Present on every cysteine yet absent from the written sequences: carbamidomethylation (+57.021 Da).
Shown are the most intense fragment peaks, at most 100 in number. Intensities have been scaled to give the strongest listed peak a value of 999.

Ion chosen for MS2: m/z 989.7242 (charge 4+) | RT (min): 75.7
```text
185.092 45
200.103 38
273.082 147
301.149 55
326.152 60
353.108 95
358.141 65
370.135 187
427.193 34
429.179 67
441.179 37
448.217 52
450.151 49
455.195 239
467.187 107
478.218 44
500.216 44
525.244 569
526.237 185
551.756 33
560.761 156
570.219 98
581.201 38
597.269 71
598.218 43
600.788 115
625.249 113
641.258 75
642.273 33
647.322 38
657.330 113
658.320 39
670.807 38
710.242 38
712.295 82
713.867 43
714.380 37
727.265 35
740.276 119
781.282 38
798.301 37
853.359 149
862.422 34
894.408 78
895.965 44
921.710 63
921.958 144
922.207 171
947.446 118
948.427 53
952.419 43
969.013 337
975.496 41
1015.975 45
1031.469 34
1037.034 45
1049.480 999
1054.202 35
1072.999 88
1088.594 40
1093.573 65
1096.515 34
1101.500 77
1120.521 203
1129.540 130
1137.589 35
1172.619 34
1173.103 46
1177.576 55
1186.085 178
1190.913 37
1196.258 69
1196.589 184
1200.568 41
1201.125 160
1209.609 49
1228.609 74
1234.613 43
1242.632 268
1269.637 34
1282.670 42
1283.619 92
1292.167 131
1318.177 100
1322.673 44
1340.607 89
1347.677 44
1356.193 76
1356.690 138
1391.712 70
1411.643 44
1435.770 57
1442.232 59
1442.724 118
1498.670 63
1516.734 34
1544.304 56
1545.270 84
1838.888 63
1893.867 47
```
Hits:
1. [Carbamyl]-NDPPMEAAGFTAQVIILNHPGQISAGYAPVLDCHTAH (prob. 99%)
Elemental formula: C173H263N49O54S2; Share of listed intensity explained: 68%; Order taken from the database: N1-D2, A8-F10, P20-I23, G26-Y27, C33-H37
Labelled peaks:
  200.103 int(AQ)
  273.082 b2
  301.149 int(TAQ)
  326.152 int(PPM)
  353.108 b3-NH3
  358.141 int(PME)
  370.135 b3
  429.179 int(PMEA)
  441.179 int(DPPM)
  448.217 int(FTAQ)
  455.195 int(PPME)
  467.187 b4
  500.216 int(PMEAA)
  525.244 y9++
  551.756 y10-H2O++
  560.761 y10++
  581.201 b5-NH3
  597.269 int(PPMEAA)
  598.218 b5
  625.249 y5
  670.807 y12++
  710.242 b6-NH3
  727.265 b6
  740.276 y6
  781.282 b7-NH3
  798.301 b7
  853.359 y7
  921.710 y35++++
  921.958 y35++++ isotope
  922.207 y35++++ 2nd isotope
  947.446 y18++
  952.419 y8
  1015.975 y19++
  1031.469 y9-H2O
  1049.480 y9
  1072.999 y20++
  1120.521 y10
  1129.540 y21++
  1177.576 y22-NH3++
  1186.085 y22++
  1196.258 y34+++
  1196.589 y34+++ isotope
  1228.609 y35+++
  1242.632 y23++
  1292.167 y24++
  1340.607 y12
  1347.677 y25-NH3++
  1356.193 y25++
  1356.690 y25++ isotope
  1391.712 y26++
  1411.643 y13
  1442.232 y27++
  1442.724 y27++ isotope
  1498.670 y14
  1893.867 y18

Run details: In terms of species, the sample is from Homo sapiens. Sample details: strain: BT-474; material: cultured breast cancer cells; extract: full proteome, hydrophilic strong anion exchange fractionation; fraction: 15. The experiment used HCD for fragmentation.